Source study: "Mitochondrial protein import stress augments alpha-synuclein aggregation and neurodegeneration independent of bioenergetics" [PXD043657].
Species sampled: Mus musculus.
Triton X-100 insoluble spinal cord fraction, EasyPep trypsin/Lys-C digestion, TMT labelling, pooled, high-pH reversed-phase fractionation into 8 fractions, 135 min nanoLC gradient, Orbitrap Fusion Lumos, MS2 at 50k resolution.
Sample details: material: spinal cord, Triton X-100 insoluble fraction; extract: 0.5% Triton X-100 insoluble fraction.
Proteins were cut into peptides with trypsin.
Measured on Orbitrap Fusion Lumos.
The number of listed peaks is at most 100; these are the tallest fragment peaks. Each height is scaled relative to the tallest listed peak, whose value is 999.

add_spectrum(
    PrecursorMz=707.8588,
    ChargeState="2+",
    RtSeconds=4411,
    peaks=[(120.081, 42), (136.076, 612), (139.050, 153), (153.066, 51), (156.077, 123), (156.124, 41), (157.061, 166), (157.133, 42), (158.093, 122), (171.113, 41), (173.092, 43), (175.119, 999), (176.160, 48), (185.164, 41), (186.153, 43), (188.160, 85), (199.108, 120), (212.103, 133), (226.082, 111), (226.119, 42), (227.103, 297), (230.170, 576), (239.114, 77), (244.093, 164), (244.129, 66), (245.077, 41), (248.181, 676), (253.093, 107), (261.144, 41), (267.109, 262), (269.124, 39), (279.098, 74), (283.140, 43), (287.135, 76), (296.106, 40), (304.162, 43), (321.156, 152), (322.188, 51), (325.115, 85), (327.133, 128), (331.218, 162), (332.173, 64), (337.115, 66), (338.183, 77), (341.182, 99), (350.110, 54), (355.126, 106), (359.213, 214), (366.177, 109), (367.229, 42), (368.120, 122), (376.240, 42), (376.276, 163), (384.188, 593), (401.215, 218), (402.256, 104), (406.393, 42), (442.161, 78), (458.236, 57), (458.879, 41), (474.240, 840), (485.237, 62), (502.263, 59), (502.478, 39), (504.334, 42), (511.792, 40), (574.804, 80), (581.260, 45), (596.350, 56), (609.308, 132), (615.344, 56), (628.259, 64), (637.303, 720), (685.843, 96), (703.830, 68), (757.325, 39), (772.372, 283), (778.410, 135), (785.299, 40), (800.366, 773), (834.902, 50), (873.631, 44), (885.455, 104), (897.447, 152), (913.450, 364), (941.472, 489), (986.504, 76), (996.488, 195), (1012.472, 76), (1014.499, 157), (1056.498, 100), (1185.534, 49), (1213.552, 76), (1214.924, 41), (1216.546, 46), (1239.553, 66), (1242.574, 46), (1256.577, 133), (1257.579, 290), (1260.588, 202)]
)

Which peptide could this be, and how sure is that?
[TMT6plex]-EDYYLTPER, 0.99

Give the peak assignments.
136.076: imm. Y | 158.093: y1-NH3+ | 171.113: internal TP-CO | 175.119: y1+ | 199.108: internal TP | 227.103: internal PE | 230.170: tag ion | 279.098: internal DY | 287.135: y2-NH3+ | 304.162: y2+ | 327.133: internal YY | 331.218: a1+ | 359.213: b1+ | 384.188: y3-NH3+ | 401.215: y3+ | 442.161: internal DYY | 474.240: b2+ | 485.237: y4-NH3+ | 502.263: y4+ | 609.308: a3+ | 615.344: y5+ | 637.303: b3+ | 772.372: a4+ | 778.410: y6+ | 800.366: b4+ | 885.455: a5+ | 913.450: b5+ | 941.472: y7+ | 986.504: a6+ | 996.488: b6-H2O+ | 1014.499: b6+ | 1056.498: y8+

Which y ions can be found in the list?
y1, y2, y3, y4, y5, y6, y7 and y8.

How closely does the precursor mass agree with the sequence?
We calculate m/z 707.8562, so the error is +3.6 ppm.

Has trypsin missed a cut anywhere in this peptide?
It has none.

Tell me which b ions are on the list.
b1, b2, b3, b4, b5 and b6.